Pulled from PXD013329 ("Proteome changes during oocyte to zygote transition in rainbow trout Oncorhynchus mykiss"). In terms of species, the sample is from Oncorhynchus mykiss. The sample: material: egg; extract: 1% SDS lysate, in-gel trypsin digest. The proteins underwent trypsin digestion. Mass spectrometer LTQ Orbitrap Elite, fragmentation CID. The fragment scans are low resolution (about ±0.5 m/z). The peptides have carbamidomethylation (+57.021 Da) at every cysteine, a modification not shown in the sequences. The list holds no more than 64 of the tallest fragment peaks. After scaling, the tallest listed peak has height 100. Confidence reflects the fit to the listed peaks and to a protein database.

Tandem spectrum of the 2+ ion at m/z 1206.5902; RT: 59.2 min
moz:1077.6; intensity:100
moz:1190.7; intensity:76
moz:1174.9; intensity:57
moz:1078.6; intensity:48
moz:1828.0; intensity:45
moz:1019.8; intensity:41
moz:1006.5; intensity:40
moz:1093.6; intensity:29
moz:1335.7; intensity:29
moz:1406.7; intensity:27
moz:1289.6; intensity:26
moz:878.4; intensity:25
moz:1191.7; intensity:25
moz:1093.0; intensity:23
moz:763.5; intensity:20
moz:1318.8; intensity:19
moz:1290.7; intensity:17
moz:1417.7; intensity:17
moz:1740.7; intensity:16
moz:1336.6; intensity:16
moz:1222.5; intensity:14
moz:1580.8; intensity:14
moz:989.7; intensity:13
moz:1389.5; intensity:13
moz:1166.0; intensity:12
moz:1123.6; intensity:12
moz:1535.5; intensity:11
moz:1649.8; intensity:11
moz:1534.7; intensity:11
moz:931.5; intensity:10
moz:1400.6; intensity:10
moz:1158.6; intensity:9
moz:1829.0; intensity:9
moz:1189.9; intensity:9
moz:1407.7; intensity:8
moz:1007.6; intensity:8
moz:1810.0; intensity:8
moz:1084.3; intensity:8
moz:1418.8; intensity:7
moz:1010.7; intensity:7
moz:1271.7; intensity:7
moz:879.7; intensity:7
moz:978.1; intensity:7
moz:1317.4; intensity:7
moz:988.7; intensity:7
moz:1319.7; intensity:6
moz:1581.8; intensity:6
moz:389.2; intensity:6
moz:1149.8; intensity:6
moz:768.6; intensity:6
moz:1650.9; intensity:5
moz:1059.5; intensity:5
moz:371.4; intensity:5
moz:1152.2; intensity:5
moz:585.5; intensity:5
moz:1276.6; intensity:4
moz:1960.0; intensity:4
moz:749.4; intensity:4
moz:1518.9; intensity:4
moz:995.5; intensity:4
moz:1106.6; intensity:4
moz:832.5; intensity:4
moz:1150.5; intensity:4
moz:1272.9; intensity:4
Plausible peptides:
  INM(+15.99)PLSCYQVLAQDCTIELK [99%]
Modifications: oxidation on M3
Molecular formula: C103H170N26O34S3
Calculated mass: 2411.1535 Da
Mass error: +5.1 ppm
Bonds covered: 14 of 19
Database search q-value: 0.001
Assignments: 389.2 [y3 +ELK], 763.5 [y6 +CTI], 878.4 [y7 +D], 1006.5 [y8 +Q], 1077.6 [y9 +A], 1190.7 [y10 +L], 1289.6 [y11 +V], 1417.7 [y12 +Q], 1580.8 [y13 +Y], 1740.7 [y14 +C], 1828.0 [y15 +S], 1019.8 [y17²⁺ +PL], 1093.0 [y18²⁺ +M(+15.99)], 1150.5 [y19²⁺ +N], 832.5 [b7], 995.5 [b8 +Y], 1123.6 [b9 +Q], 1222.5 [b10 +V], 1335.7 [b11 +L], 1406.7 [b12 +A], 1534.7 [b13 +Q], 1649.8 [b14 +D], 1059.5 [y9-H2O], 1271.7 [y11-H2O], 1400.6 [y12-NH3], 1106.6 [b9-NH3], 1389.5 [b12-NH3], 1007.6 [y8 M+1], 1078.6 [y9 M+1], 1191.7 [y10 M+1], 1272.9 [y11-H2O M+1], 1290.7 [y11 M+1], 1336.6 [b11 M+1], 1407.7 [b12 M+1], 1418.8 [y12 M+1], 1535.5 [b13 M+1], 1581.8 [y13 M+1], 1650.9 [b14 M+1], 1829.0 [y15 M+1]